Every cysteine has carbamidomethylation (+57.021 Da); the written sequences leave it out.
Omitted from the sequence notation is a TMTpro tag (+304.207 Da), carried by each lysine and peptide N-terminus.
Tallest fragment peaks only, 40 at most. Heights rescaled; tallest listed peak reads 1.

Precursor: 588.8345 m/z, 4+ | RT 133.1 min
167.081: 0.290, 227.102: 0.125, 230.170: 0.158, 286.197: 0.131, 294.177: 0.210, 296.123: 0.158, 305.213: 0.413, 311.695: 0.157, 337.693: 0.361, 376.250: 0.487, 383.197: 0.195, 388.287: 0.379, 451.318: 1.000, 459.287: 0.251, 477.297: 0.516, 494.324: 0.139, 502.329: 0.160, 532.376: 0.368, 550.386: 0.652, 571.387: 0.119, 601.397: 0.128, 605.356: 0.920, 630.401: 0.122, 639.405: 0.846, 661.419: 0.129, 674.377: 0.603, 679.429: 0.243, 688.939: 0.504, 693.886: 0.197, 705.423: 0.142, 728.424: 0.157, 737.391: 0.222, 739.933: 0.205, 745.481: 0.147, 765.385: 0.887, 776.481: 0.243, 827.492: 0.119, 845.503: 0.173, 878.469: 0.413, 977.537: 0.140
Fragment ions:
227.10	PE internal
305.21	cleaved tag
376.25	b(1)
451.32	y(1)
459.29	b(2)-H2O
477.30	b(2)
532.38	y(2)-H2O
550.39	y(2)
605.36	b(3)
639.41	y(6)-H3PO4(2+)
661.42	y(3)-H2O
679.43	y(3)
688.94	y(7)-H3PO4(2+)
705.42	b(7)(2+)
737.39	a(4)
739.93	b(8)-H3PO4(2+)
745.48	y(8)-H3PO4(2+)
765.39	b(4)
776.48	y(4)
845.50	y(5)-H3PO4
878.47	b(5)
977.54	b(6)
Ranked matches:
1. ATQCLVKS[Phospho]PEVK - near certain
Mods: phosphorylation on S8 | Chemical formula: C82[13C]21H178N19[15N]6O31PS | Calculated monoisotopic mass: 2351.3106 Da | Mass error: -0.7 ppm | Intensity explained: 70% | Backbone bonds with an ion: 11 of 11 | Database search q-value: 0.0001 | Measured neutral mass: 2351.309 Da | Order not shown by the fragments: none

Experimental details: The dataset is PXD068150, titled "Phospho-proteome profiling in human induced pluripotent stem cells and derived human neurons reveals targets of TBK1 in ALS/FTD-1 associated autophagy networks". The analysed material came from Homo sapiens. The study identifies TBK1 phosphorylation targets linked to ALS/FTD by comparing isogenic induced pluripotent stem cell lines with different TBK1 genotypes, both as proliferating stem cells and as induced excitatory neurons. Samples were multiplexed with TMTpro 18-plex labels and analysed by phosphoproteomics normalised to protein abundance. Cell pellets lysed in guanidine HCl, reduced, alkylated, LysC/trypsin digested, TMTpro 18-plex labelled and pooled; TiO2 phosphopeptide enrichment with flow-through kept; high-pH reversed-phase fractionation; Orbitrap LC-MS/MS with HCD MS2. Experimental condition: method: TMTpro 18-plex, Orbitrap HCD MS2. Enzymatic digestion was performed using trypsin. Note that fragmentation was by HCD.